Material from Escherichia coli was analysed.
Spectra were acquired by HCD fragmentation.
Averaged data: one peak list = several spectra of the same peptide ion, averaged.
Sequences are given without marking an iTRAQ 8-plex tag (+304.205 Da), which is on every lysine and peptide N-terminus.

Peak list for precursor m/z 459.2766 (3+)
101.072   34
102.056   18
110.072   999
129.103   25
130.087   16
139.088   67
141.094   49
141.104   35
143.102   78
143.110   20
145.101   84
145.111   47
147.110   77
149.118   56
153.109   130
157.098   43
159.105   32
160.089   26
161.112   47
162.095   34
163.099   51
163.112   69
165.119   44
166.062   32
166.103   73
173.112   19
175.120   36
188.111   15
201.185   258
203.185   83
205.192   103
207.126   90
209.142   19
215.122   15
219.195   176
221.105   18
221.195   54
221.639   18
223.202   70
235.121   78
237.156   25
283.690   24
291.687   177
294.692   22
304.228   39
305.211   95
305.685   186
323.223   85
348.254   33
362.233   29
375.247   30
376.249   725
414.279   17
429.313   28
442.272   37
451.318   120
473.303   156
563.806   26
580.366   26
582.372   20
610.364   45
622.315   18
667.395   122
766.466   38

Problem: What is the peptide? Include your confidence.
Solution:
1. APHVSEK (prob. 99%)

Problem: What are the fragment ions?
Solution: 102.056 -> Imm-E; 110.072 -> Imm-H; 207.126 -> internal PH-CO; 235.121 -> internal PH; 305.211 -> whole tag; 305.685 -> b3++; 348.254 -> a1; 376.249 -> b1; 451.318 -> y1; 473.303 -> b2; 580.366 -> y2; 582.372 -> a3; 610.364 -> b3; 667.395 -> y3; 766.466 -> y4

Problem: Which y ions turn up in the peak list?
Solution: y1, y2, y3 and y4.

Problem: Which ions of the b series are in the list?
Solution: b1, b2 and b3.